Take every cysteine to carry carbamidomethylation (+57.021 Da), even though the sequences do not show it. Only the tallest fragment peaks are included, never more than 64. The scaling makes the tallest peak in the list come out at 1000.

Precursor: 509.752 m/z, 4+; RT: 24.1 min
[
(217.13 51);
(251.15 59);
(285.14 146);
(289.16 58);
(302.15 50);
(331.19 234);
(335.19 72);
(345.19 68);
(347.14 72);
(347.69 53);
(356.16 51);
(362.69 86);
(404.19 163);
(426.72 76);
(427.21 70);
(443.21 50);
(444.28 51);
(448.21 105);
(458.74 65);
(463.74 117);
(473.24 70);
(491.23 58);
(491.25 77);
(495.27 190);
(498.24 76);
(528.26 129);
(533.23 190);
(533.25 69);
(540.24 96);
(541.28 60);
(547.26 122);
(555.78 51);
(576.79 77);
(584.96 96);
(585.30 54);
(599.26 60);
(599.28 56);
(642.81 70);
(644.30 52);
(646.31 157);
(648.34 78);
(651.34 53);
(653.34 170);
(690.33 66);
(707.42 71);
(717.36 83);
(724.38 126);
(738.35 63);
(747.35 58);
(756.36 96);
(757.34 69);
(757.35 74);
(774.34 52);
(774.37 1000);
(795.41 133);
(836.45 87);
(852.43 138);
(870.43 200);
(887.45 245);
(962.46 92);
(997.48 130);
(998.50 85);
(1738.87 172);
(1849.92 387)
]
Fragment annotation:
- 331.19: y3 +SPK
- 444.28: y4 +L
- 870.43: y8
- 998.50: y9 +Q
- 528.26: y10^2 +G
- 642.81: y13^2 +SAA
- 498.24: y15^3 +HA
- 547.26: y16^3 +F
- 584.96: y17^3 +L
- 1849.92: y18 +P
- 491.25: b10^2
- 651.34: y6-NH3
- 852.43: y8-H2O
- 427.21: y8-NH3^2
- 491.23: y9-NH3^2
- 738.35: y15-NH3^2
- 473.24: internal DPLF
- 495.27: internal PLFH
- 653.34: internal PLFHAS
Call: ADPLFHASAAGQSDSHLSPK (confidence 0.99)
PTMs: none
Formula: C88H134N26O30
Cleavages seen: 10 of 19
Organism: Caulobacter vibrioides
Residues the ladder does not order: A1-D2, H6-A7, S8-A10, S13-H16, S18-K20
Likely interfering peptide: MIGALEDGGR, 2+, precursor 509.75. Ions: y3 289.16, y4 404.19, y5 533.23, y6 646.31, y8 774.37, y9 887.45

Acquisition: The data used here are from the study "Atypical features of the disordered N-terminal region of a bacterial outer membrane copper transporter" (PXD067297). The sample originates from Caulobacter vibrioides NA1000. For digestion, trypsin was used. The data come from timsTOF Pro.